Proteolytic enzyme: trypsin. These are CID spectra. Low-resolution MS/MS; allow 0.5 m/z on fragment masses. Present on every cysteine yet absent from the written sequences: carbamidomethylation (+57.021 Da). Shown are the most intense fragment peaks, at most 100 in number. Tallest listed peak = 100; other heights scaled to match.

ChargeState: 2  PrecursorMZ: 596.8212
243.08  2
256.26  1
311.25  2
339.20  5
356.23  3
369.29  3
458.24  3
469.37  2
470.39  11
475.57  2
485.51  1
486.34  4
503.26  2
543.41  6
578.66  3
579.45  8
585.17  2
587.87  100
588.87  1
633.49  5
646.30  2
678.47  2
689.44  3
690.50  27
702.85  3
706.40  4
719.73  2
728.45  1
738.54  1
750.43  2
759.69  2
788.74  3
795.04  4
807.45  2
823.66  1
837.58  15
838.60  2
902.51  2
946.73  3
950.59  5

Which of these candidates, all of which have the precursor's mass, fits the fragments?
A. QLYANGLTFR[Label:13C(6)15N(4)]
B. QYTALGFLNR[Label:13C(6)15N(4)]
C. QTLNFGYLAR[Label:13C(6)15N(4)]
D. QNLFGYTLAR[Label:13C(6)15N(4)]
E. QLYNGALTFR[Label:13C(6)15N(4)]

Answer: D
Series b and y, matched ions: 1 for A, 0 for B, 3 for C, 11 for D and 1 for E.

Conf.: 99%
Assigned peaks:
243.08 → b2
256.26 → y2
339.20 → b3-NH3
356.23 → b3
369.29 → y3
470.39 → y4
486.34 → b4-NH3
503.26 → b4
543.41 → b5-NH3
587.87 → p-H2O^2+
633.49 → y5
690.50 → y6
706.40 → b6-NH3
807.45 → b7-NH3
837.58 → y7
838.60 → y7 13C
950.59 → y8